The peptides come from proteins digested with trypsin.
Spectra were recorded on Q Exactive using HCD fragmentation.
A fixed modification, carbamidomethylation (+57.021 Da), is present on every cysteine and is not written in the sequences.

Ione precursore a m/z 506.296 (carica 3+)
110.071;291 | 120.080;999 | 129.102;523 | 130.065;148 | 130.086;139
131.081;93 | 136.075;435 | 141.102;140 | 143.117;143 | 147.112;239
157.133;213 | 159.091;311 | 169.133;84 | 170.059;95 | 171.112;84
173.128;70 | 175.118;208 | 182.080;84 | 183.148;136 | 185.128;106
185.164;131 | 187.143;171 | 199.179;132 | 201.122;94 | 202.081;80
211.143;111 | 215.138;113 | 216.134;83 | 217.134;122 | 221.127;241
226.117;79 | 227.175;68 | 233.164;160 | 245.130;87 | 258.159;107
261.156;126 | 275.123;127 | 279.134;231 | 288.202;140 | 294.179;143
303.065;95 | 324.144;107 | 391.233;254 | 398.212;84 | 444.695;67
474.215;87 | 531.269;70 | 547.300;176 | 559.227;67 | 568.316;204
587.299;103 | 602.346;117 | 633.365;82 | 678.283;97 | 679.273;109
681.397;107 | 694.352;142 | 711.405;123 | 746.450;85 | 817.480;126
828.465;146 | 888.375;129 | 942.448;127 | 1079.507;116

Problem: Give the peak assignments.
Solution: 147.11 [y1 +K], 294.18 [y2 +F], 391.23 [y3 +P], 633.37 [y5 +NK], 746.45 [y6 +I], 817.48 [y7 +A], 216.13 [b2 +SK], 474.22 [b4 +EE], 587.30 [b5 +I], 129.10 [y1-H2O], 130.09 [y1-NH3], 120.08 [imm. F]

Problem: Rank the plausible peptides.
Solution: SKEEILAINKPFK
Conf.: 99%

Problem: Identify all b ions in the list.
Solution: b2, b4 and b5.